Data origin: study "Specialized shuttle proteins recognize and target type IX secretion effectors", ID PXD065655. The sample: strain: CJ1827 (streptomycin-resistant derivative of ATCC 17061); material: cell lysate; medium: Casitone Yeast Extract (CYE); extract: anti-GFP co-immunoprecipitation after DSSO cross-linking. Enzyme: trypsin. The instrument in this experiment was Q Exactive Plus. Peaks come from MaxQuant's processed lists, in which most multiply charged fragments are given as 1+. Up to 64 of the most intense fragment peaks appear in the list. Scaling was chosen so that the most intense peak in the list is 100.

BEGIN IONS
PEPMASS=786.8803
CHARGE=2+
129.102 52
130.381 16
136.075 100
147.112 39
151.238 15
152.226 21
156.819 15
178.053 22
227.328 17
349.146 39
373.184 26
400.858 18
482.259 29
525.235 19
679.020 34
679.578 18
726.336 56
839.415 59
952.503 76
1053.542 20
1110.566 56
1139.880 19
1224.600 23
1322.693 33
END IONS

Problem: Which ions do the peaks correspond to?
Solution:
147.11: y1 +K
482.26: y4 +ATY
726.34: y6 +ED
839.42: y7 +L
952.50: y8 +L
1053.54: y9 +T
1110.57: y10 +G
1224.60: y11 +N
349.15: b3 +YGQ
129.10: y1-H2O
136.08: immonium Y

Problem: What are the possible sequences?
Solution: YGQNGTLLEDATYK
How sure: confident, 99%

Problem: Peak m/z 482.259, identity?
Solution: m/z 482.259, ion y4, the last 4 residues (ATYK), charge 1+.